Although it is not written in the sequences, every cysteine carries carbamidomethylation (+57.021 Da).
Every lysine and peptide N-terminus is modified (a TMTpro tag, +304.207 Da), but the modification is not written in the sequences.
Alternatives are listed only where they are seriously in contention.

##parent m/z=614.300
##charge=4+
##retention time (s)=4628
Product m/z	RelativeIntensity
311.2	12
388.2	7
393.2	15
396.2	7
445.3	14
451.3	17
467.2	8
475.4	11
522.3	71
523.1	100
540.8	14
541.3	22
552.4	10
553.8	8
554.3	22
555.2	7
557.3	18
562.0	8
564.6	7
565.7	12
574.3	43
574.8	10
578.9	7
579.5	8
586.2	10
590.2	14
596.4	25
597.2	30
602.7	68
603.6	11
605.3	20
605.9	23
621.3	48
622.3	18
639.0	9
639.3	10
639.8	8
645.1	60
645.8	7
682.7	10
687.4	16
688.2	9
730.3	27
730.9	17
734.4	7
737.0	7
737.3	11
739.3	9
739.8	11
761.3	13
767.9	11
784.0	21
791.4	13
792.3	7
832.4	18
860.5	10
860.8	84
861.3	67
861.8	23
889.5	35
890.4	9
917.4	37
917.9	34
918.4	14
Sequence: DAYHEELDSIGEGLVEM(+15.99)AR - almost certain
Chemical formula: C98[13C]7H165N25[15N]2O38S
Cleavages seen: 7 of 18
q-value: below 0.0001
Measured neutral mass: 2453.171 Da
Order not shown by the fragments: D1-D8, G11-G13, M17-R19
Annotated peaks: 860.8 b13(2+), 522.3 y4, 621.3 y5, 917.4 b14(2+), 622.3 y5+i, 832.4 y15(2+) or b12(2+), 393.2 y3, 791.4 y7 or b4, 767.9 y14(2+) or b11(2+), 682.7 b9(2+), 639.3 b8(2+), 739.3 b10(2+), 734.4 y6

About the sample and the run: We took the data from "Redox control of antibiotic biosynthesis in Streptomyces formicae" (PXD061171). The sample was taken from Streptomyces formicae. Sample details: material: whole-cell biomass; medium: SFM agar; time: 5 days growth. Protease for the digest: trypsin. Setup: Orbitrap Eclipse, CID. Low-resolution MS/MS; allow 0.5 m/z on fragment masses.